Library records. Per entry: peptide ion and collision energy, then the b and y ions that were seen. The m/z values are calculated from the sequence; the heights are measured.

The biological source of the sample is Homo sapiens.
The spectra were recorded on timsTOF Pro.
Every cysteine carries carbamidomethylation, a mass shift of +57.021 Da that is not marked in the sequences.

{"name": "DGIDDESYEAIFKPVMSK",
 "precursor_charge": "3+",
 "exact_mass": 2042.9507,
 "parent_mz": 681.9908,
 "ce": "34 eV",
 "peaks": [[286.140,76,"b3"],[365.185,41,"y3"],[401.167,31,"b4"],[464.254,33,"y4"],[475.281,69,"y8^2"],[516.194,31,"b5"],[561.307,100,"y5"],[575.320,81,"y10^2"],[645.236,46,"b6"],[656.852,53,"y11^2"],[689.401,49,"y6"],[700.368,45,"y12^2"],[764.889,67,"y13^2"],[822.403,56,"y14^2"],[836.470,97,"y7"],[840.394,55,"b15^2"],[879.916,73,"y15^2"],[949.554,36,"y8"],[1020.591,48,"y9"],[1095.411,14,"b10"],[1149.634,18,"y10"]]}

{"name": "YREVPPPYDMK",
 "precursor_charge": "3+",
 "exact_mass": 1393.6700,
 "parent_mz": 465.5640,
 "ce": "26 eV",
 "peaks": [[278.153,75,"y2"],[320.172,57,"b2"],[323.171,81,"b5^2"],[393.180,100,"y3"],[424.205,88,"y7^2"],[449.214,37,"b3"],[548.283,97,"b4"],[645.336,51,"b5"],[653.296,45,"y5"],[742.388,32,"b6"],[750.349,61,"y6"],[847.402,52,"y7"]]}

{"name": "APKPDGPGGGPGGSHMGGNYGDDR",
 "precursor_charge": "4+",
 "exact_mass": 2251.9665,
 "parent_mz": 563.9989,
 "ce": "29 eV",
 "peaks": [[290.146,69,"y2"],[297.192,72,"b3"],[417.709,62,"b10^2"],[462.194,56,"y4"],[466.235,59,"b11^2"],[509.272,62,"b5"],[561.225,36,"y10^2"],[566.293,31,"b6"],[604.741,67,"y11^2"],[625.258,23,"y5"],[661.763,62,"y13^2"],[663.346,24,"b7"],[710.289,42,"y14^2"],[720.367,51,"b8"],[739.301,74,"y6"],[767.310,92,"y16^2"],[777.389,100,"b9"],[795.821,76,"y17^2"],[796.322,46,"y7"],[814.865,58,"b19^2"],[834.410,37,"b10"],[844.348,49,"y18^2"],[853.344,62,"y8"],[872.858,40,"y19^2"],[930.372,43,"y20^2"],[931.463,63,"b11"],[984.384,52,"y9"],[1121.443,36,"y10"],[1322.518,31,"y13"]]}

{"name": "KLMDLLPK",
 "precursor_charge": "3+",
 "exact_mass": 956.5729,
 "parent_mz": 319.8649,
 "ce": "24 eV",
 "peaks": [[244.166,100,"y2"],[373.227,55,"b3"],[488.254,69,"b4"],[585.361,40,"y5"],[601.338,75,"b5"]]}

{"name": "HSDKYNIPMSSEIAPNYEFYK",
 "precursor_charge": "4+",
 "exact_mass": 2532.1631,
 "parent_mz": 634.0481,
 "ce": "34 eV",
 "peaks": [[310.176,32,"y2"],[375.179,35,"y5^2"],[457.245,38,"y3"],[478.235,100,"b8^2"],[480.727,57,"y7^2"],[516.245,61,"y8^2"],[543.755,13,"b9^2"],[586.287,29,"y4"],[587.271,53,"b10^2"],[630.788,26,"b11^2"],[631.283,41,"b5"],[695.309,57,"b12^2"],[724.341,24,"y12^2"],[745.326,29,"b6"],[749.350,22,"y5"],[858.410,42,"b7"],[863.393,74,"y6"],[955.463,25,"b8"],[960.446,37,"y7"],[1031.483,23,"y8"],[1033.482,43,"y17^2"]]}

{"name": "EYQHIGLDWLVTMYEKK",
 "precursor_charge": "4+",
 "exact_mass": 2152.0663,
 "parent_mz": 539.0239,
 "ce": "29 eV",
 "peaks": [[275.208,59,"y2"],[404.250,31,"y3"],[421.214,65,"b7^2"],[449.739,97,"y7^2"],[478.727,67,"b8^2"],[567.314,77,"y4"],[599.320,45,"y9^2"],[671.315,100,"b5"],[698.354,94,"y5"],[728.336,32,"b6"],[798.429,67,"y13^2"],[799.402,90,"y6"],[898.470,63,"y7"],[956.447,51,"b8"],[1011.554,60,"y8"],[1142.526,62,"b9"]]}

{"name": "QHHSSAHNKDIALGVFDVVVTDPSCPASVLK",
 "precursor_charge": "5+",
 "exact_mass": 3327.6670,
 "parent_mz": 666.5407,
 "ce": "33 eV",
 "peaks": [[260.197,37,"y2"],[359.265,46,"y3"],[403.184,37,"b3"],[479.755,100,"y9^2"],[514.244,11,"b9^2"],[517.334,71,"y5"],[537.268,13,"y10^2"],[571.758,34,"b10^2"],[614.387,28,"y6"],[686.861,74,"y13^2"],[720.361,44,"b13^2"],[736.395,28,"y14^2"],[748.871,37,"b14^2"],[774.418,21,"y7"],[861.450,11,"y8"],[929.453,55,"b17^2"],[958.503,37,"y9"],[978.987,48,"b18^2"],[1027.482,22,"b9"]]}